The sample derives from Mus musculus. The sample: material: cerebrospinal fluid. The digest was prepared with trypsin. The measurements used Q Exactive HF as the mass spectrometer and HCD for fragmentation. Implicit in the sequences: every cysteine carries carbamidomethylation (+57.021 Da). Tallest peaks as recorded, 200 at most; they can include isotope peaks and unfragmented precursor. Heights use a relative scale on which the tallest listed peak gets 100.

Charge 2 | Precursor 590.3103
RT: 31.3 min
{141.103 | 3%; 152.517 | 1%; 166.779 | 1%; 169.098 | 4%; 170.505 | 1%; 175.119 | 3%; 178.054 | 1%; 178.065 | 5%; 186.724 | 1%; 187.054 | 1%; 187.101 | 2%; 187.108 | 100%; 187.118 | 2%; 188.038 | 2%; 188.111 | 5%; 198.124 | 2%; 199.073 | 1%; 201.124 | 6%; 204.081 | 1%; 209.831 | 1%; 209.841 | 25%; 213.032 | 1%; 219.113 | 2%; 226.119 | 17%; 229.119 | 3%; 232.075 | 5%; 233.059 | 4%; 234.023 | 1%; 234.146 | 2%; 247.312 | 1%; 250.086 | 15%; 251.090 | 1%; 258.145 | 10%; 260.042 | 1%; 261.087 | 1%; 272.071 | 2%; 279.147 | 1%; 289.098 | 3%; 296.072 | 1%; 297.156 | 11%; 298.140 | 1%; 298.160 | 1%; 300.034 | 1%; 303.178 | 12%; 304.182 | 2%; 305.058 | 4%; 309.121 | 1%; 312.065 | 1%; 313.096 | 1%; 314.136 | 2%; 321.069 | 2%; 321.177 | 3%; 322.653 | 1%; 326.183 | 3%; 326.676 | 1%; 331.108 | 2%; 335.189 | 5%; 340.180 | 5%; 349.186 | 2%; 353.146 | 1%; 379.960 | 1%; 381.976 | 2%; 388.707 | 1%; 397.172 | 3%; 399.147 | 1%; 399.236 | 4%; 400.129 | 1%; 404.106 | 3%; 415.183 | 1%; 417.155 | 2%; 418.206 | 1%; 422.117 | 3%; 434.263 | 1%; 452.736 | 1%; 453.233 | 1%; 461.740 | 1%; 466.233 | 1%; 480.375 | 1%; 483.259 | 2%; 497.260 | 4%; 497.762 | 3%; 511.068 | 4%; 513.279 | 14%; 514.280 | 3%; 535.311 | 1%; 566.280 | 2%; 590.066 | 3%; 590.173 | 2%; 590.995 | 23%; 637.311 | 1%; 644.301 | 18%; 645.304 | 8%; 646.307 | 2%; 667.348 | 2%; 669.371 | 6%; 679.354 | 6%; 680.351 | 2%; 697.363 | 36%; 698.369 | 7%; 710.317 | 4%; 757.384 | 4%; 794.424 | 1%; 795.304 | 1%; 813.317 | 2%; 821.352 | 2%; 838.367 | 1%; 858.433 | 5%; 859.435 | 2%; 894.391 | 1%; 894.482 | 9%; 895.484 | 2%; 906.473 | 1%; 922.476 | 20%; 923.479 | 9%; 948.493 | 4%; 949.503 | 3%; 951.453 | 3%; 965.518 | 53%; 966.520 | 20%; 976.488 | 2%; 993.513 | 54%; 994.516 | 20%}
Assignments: 169.10 y2-H2O, 187.11 y2, 188.11 y2 isotope, 198.12 int PQ-CO, 226.12 int PQ, 258.15 y3, 297.16 b5-NH3^2+, 340.18 b6-H2O^2+, 349.19 b6^2+, 388.71 b7-H2O^2+, 399.24 b3, 452.74 b8-H2O^2+, 461.74 b8^2+, 466.23 y5-NH3, 483.26 y5, 497.26 b9^2+, 497.76 b9^2+ isotope, 513.28 b4, 514.28 b4 isotope, 667.35 y7, 669.37 a6, 679.35 b6-H2O, 697.36 b6, 698.37 b6 isotope, 794.42 b7, 894.48 a8, 895.48 a8 isotope, 922.48 b8, 923.48 b8 isotope, 965.52 a9, 966.52 a9 isotope, 976.49 b9-NH3, 993.51 b9, 994.52 b9 isotope
Likeliest peptide: RLENPSPQAPA
Assignment confidence: 99%
Also possible: -
Modifications: none
Error: +1.4 ppm
Species: Mus musculus
Termini: one end was not made by the enzyme
Residues whose order the peaks leave open: R1-E3, P5-S6, P10-A11